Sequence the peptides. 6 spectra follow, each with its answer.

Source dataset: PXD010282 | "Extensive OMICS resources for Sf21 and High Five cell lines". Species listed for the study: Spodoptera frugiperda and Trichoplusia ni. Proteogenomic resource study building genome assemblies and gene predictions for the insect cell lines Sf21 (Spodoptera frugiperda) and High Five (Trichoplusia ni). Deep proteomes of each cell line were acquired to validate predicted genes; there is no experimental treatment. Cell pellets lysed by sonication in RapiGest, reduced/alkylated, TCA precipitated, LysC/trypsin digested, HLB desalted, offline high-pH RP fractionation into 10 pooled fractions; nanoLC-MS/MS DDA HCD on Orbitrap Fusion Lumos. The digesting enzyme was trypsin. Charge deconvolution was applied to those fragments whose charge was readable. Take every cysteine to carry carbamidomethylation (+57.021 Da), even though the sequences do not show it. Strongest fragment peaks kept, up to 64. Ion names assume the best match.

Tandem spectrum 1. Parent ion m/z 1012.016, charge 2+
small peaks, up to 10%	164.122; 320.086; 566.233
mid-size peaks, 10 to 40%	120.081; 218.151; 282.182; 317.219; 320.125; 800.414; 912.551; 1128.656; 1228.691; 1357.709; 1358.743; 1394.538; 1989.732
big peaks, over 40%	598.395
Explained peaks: 120.081 [imm(F)] | 218.151 [y2] | 282.182 [int(IPA)] | 317.219 [y3] | 320.125 [b3] | 566.233 [b5] | 598.395 [y6] | 912.551 [y9] | 1228.691 [y12]
Proposed sequence: GDFVM[Oxidation]VETSQSNIPALVAK isolated at M+1 - fairly high

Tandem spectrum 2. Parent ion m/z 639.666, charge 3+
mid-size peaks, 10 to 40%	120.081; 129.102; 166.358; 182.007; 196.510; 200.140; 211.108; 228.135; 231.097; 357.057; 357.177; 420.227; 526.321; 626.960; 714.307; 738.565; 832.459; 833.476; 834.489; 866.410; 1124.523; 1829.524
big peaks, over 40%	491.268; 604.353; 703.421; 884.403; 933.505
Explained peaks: 129.102 [y1-H2O] | 200.140 [a2] | 211.108 [b2-NH3] | 228.135 [b2] | 231.097 [int(TE)] | 357.177 [b3] | 420.227 [y3] | 491.268 [y4] | 604.353 [y5] | 703.421 [y6] | 714.307 [b8] | 832.459 [y7] | 866.410 [b10-H2O] | 884.403 [b10] | 933.505 [y8]
Proposed sequence: VQEGAGGDLGVTEVLACIK isolated at M+1 - high

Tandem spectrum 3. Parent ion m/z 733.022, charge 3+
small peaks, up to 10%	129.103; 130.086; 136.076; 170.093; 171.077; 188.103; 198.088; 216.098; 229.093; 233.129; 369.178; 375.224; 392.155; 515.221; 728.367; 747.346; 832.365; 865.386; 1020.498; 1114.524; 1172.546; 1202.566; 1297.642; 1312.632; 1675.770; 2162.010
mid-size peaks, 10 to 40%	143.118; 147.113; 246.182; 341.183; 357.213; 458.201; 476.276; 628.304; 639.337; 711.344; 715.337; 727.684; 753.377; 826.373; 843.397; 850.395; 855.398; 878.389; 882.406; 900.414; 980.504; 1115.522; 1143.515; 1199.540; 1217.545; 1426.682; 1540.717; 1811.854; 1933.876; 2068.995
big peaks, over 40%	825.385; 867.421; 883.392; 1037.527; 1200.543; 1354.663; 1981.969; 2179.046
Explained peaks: 129.103 [y1-H2O] | 130.086 [y1-NH3] | 136.076 [imm(Y)] | 147.113 [y1] | 188.103 [a2] | 198.088 [b2-H2O] | 216.098 [b2] | 229.093 [int(NN)] | 246.182 [y2] | 357.213 [y3-H2O] | 369.178 [b4-NH3] | 375.224 [y3] | 392.155 [int(NNY)] | 458.201 [int(GREN[Deamidated])] | 476.276 [y4] | 639.337 [y5] | 711.344 [b7-NH3] | 728.367 [b7] | 753.377 [y6] | 825.385 [b8-H2O] | 826.373 [b8-NH3] | 843.397 [b8] | 850.395 [y7-NH3] | 867.421 [y7] | 882.406 [b9-H2O] | 883.392 [b9-NH3] | 900.414 [b9] | 980.504 [y8] | 1020.498 [y9-NH3] | 1037.527 [y9] | 1143.515 [b11-NH3] | 1199.540 [b12-H2O] | 1217.545 [b12] | 1297.642 [y11] | 1312.632 [b13-H2O] | 1354.663 [y12] | 1426.682 [b14-H2O] | 1540.717 [b15-H2O] | 1811.854 [y16] | 1933.876 [b18-H2O] | 1981.969 [y18] | 2068.995 [y19]
Proposed sequence: QSGIGREN[Deamidated]GPYGINNYTEVK - high

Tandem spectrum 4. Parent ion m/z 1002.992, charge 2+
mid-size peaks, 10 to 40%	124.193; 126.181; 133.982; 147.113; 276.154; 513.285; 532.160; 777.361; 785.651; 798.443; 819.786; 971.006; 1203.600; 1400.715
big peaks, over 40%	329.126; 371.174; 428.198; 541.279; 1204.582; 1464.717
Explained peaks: 147.113 [y1] | 276.154 [y2] | 329.126 [int(PCA)] | 371.174 [b3] | 428.198 [int(PCAV)] | 513.285 [a5] | 541.279 [b5] | 777.361 [y7]
Proposed sequence: IPCAVLM[Oxidation]GANIASEVADEK isolated at M+1 - fairly high

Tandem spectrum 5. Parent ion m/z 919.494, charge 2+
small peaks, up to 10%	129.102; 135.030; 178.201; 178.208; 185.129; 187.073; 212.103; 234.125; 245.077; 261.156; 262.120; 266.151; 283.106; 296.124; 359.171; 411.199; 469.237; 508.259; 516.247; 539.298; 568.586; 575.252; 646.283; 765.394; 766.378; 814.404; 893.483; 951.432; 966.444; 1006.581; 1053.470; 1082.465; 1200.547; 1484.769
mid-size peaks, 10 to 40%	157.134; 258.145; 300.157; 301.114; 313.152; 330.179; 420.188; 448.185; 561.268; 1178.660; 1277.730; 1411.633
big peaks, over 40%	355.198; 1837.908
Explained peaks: 157.134 [int(AI-CO)] | 185.129 [int(AI)] | 187.073 [b2] | 212.103 [int(NP)] | 234.125 [int(NF-CO)] | 258.145 [y3] | 262.120 [int(NF)] | 266.151 [int(PPA)] | 283.106 [b3-H2O] | 301.114 [b3] | 355.198 [y4] | 411.199 [int(PAQN)] | 420.188 [a4] | 448.185 [b4] | 469.237 [y5] | 539.298 [y11++] | 561.268 [b5] | 765.394 [y8] | 814.404 [b8-H2O] | 893.483 [y9] | 1006.581 [y10] | 1178.660 [y12] | 1277.730 [y13]
Proposed sequence: DANFIVTAIKPAQNPPAA - high

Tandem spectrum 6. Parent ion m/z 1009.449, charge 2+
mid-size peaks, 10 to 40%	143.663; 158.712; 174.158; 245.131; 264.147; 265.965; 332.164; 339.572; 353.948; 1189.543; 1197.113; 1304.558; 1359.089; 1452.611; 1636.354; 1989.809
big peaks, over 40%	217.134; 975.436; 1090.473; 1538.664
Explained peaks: 217.134 [int(FP-CO)] | 245.131 [int(FP)] | 332.164 [b3] | 975.436 [y8] | 1090.473 [y9] | 1189.543 [y10] | 1304.558 [y11] | 1538.664 [y13]
Proposed sequence: SFPFSFDVDVEEEEQGR isolated at M+1 - fairly high